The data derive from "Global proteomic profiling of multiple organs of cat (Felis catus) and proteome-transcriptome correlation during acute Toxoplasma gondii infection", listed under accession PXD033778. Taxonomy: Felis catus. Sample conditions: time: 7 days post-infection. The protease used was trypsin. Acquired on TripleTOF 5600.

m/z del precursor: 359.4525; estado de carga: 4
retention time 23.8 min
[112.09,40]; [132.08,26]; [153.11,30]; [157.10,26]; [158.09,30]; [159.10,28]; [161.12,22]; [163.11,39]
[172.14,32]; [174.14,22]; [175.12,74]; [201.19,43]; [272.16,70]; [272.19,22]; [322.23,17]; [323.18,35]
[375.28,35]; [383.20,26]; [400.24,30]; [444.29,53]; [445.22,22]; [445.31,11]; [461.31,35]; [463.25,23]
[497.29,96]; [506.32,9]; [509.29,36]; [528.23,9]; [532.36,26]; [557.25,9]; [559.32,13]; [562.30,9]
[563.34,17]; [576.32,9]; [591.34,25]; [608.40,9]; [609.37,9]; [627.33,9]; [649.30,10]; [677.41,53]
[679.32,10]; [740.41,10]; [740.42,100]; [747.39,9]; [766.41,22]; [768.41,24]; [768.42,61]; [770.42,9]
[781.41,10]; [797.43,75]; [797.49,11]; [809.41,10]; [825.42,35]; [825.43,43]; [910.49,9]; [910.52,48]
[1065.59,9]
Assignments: 175.12 -> y1 +R, 400.24 -> y3 +QP, 497.29 -> y4 +P, 461.31 -> b1 +[+304.2054]-R, 768.41 -> b3 +FC[+57.0215], 825.43 -> b4 +G, 383.20 -> y3-NH3, 509.29 -> b6-H2O 2+, 740.42 -> a3
Rank 1: [+304.2054]-RFC[+57.0215]GLPQPR, 0.99
Modified residues: an iTRAQ 8-plex tag on the N-terminus and carbamidomethylation on C3
Precursor error: -4.1 ppm
Intensity explained: 28%
Cleavages seen: 6 of 8
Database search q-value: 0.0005
Precursor neutral mass: 1433.781 Da
Residues the ladder does not order: F2-C3, Q7-P8